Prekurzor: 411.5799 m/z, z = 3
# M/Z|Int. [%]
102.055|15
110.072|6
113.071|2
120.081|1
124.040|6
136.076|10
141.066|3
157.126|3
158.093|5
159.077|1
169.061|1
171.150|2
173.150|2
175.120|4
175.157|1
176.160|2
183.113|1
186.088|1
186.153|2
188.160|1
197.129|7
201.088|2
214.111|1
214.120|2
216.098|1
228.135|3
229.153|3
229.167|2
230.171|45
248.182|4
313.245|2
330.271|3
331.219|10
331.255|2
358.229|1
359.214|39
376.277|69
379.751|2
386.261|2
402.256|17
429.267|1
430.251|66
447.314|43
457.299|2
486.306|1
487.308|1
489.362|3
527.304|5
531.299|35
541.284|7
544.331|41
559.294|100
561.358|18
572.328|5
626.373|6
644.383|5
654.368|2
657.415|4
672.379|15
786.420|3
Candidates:
* (tmt)-EAELNAK(tmt) | 0.98
Modifications: a TMT 6/10/11-plex tag on the N-terminus and a TMT 6/10/11-plex tag on K7 | Matched intensity: 84% | Backbone bonds with an ion: 6 of 6 | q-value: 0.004 | Protein: Nucleobindin-1 (NUCB1, Q02818) | Species: Homo sapiens | Precursor neutral mass: 1231.718 Da | Order taken from the database: none
Peak labels:
102.055,Imm-E
158.093,NA-CO internal
186.088,NA internal
201.088,AE internal
228.135,LN internal
230.171,cleaved tag
331.219,a1+
359.214,b1+
376.277,y1+
402.256,a2+
430.251,b2+
447.314,y2+
531.299,a3+
541.284,b3-H2O+
544.331,y3-NH3+
559.294,b3+
561.358,y3+
644.383,a4+
654.368,b4-H2O+
657.415,y4-NH3+
672.379,b4+
786.420,b5+

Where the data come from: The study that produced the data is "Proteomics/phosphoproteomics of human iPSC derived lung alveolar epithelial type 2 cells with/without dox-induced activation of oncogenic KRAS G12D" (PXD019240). Sample species: Homo sapiens. Experimental condition: strain: iPSC line with NKX2-1 GFP and SFTPC tdTomato reporters; material: iPSC-derived alveolar epithelial type 2 cells; genotype: doxycycline-inducible KRAS G12D in AAVS1; extract: whole proteome; tmt mix: doxycycline vs vehicle. Peptides were produced with trypsin as the protease. Note that the instrument was Q Exactive HF-X. Fragment peaks have been charge-reduced to 1+ wherever their charge could be determined.